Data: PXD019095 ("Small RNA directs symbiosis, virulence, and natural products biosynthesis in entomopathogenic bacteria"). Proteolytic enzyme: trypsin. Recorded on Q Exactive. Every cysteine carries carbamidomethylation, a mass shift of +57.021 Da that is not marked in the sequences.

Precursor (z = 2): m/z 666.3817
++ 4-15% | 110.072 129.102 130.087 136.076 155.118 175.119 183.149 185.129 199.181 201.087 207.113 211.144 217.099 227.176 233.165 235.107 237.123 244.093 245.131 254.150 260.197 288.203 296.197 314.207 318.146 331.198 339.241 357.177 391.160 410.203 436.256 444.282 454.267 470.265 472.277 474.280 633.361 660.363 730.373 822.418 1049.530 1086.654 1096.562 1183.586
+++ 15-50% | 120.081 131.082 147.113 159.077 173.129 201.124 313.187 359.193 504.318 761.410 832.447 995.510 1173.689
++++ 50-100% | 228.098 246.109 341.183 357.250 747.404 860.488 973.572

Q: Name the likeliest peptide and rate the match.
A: SASILLNEFPLK (0.99)

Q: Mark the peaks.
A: F immonium (120.081) | y1-H2O (129.102) | y1-NH3 (130.087) | a2 (131.082) | y1 (147.113) | b2 (159.077) | internal SI-CO (173.129) | internal PL-CO (183.149) | internal IL-CO (199.181) | internal SI (201.124) | internal PL (211.144) | internal IL (227.176) | b3-H2O (228.098) | internal NE (244.093) | internal FP (245.131) | b3 (246.109) | y2 (260.197) | internal SIL-H2O (296.197) | internal SIL (314.207) | a4 (331.198) | y3-H2O (339.241) | b4-H2O (341.183) | internal LNE (357.177) | y3 (357.250) | b4 (359.193) | internal NEF (391.160) | a5 (444.282) | b5-H2O (454.267) | internal LLNE (470.265) | b5 (472.277) | y4 (504.318) | y5 (633.361) | y6-NH3 (730.373) | y6 (747.404) | y7 (860.488) | y8 (973.572) | y9 (1086.654) | y10 (1173.689)
Probable co-eluting peptide: FSTYATWWIR, charge 2, m/z 665.83; its peaks: y1 (175.119) | b2 (235.107) | y2 (288.203) | y3 (474.280) | y4 (660.363) | y5 (761.410) | y6 (832.447) | y7 (995.510) | y8 (1096.562) | y9 (1183.586)